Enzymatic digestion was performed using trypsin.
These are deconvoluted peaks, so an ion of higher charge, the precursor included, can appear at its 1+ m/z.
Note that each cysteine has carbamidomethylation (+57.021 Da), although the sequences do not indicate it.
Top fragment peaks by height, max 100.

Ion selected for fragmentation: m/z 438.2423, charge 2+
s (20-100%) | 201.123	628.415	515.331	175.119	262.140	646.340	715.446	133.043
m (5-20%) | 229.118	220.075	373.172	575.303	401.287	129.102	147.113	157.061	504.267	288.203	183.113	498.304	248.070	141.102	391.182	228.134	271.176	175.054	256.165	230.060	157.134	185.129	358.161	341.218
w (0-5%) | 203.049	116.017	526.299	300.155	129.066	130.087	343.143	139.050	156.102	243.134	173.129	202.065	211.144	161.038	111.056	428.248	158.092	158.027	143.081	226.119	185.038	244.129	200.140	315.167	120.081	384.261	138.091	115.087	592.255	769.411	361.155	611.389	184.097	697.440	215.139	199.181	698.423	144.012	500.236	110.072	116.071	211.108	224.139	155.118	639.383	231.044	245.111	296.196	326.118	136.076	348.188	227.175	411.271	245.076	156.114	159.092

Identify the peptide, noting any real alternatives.
#1 CSLNLIR (99%)

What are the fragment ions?
133.043	a1
158.092	y1-NH3
175.119	y1
220.075	a2
230.060	b2-H2O
248.070	b2
271.176	y2-NH3
288.203	y2
315.167	SLN internal
341.218	LNL internal
343.143	b3-H2O
361.155	b3
384.261	y3-NH3
401.287	y3
428.248	SLNL internal
498.304	y4-NH3
515.331	y4
611.389	y5-NH3
628.415	y5
697.440	y6-H2O
698.423	y6-NH3
715.446	y6

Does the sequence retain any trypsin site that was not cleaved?
No.

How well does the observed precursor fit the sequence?
The error is +0.7 ppm relative to the theoretical m/z of 438.2420.

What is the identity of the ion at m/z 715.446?
At m/z 715.446 the ion is y6, which denotes the last 6 residues (SLNLIR), charge 1+.